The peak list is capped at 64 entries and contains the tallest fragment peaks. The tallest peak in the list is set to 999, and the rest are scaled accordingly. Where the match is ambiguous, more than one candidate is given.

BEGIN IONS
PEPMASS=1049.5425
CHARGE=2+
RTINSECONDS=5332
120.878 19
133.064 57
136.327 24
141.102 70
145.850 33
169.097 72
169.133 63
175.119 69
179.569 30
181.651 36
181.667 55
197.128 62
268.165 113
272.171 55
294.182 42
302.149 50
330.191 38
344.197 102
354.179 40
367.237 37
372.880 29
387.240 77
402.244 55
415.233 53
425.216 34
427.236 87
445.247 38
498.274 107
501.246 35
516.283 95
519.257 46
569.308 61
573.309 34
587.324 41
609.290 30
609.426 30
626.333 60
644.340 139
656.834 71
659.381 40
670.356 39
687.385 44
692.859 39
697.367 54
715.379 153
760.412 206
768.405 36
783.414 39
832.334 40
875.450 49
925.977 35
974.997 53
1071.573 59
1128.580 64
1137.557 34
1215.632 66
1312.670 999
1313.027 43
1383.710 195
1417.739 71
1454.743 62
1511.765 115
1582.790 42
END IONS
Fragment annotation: 175.12 (y1+ +R) | 402.24 (y3+ +QV) | 760.41 (y6+ +C[Carbamidomethyl]VV) | 875.45 (y7+ +D) | 1071.57 (y9+ +PV) | 1128.58 (y10+ +G) | 1215.63 (y11+ +S) | 1312.67 (y12+ +P) | 656.83 (y12++) | 1383.71 (y13+ +A) | 1454.74 (y14+ +A) | 1511.77 (y15+ +G) | 1582.79 (y16+ +A) | 169.10 (b2+ +AP) | 268.17 (b3+ +V) | 415.23 (b4+ +F) | 516.28 (b5+ +T) | 587.32 (b6+ +A) | 644.34 (b7+ +G) | 715.38 (b8+ +A) | 498.27 (b5-H2O+) | 569.31 (b6-H2O+) | 626.33 (b7-H2O+) | 697.37 (b8-H2O+) | 768.41 (b9-H2O+) | 141.10 (a2+) | 387.24 (a4+) | 687.39 (a8+) | 169.13 (internal-PV-CO) | 197.13 (internal-PV) | 344.20 (internal-PVF) | 445.25 (internal-PVFT)
Possible identities:
  APVFTAGAAPSGPVDC[Carbamidomethyl]VVQVR: 0.99
Molecular formula: C92H148N26O28S
Calculated monoisotopic mass: 2097.0677 Da
Cleavages seen: 15 of 20
Protein: tRNA-specific 2-thiouridylase MnmA (mnmA, P9WJS5)
Residues: 281-301
Neutral mass: 2097.070 Da
Residues the ladder does not order: A1-P2, P13-V14, C16-V18, Q19-V20

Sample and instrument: The material is from Mycobacterium tuberculosis H37Rv. Proteins were cut into peptides with trypsin. Instrument for these spectra: Orbitrap Eclipse.